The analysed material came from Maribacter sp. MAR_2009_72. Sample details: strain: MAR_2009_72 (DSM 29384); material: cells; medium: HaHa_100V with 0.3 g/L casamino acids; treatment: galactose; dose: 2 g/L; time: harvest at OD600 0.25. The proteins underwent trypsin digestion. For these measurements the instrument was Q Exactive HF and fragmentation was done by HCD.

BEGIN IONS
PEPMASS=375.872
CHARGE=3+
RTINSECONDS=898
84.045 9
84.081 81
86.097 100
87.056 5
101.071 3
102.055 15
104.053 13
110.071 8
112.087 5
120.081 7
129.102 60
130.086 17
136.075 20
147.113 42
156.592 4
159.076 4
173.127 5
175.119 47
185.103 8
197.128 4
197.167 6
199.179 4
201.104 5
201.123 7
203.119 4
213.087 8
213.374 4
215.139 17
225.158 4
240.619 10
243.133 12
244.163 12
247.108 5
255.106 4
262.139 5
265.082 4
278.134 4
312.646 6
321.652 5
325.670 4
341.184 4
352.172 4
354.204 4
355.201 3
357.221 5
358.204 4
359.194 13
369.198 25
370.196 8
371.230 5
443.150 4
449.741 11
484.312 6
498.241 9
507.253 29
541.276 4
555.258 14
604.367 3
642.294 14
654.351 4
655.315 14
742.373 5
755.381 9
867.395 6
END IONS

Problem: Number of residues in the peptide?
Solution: 10 residues in total.

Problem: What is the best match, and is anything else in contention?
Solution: KLELSGEGHR (high, 99%)

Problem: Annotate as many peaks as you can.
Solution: Imm-L/I 86.097 | Imm-K-NH3 84.081 | y1+ 175.119 | y3+ 369.198 | Imm-E 102.055 | y5+ 555.258 | y6+ 642.294 | y4-H2O++ 240.619 | Imm-E-H2O 84.045 | y7+ 755.381 | y4+ 498.241 | y3++ 185.103 | Imm-H 110.071 | parent-NH3+++ 370.196 | y8-NH3+ 867.395 | b4+ 484.312 | y6-H2O++ 312.646 | y6++ 321.652 | Imm-R-NH3 112.087 | b3+ 371.230 | y2++ 156.592 | y5++ 278.134 | b3-NH3+ 354.204 | y3-NH3+ 352.172 | b2-NH3+ 225.158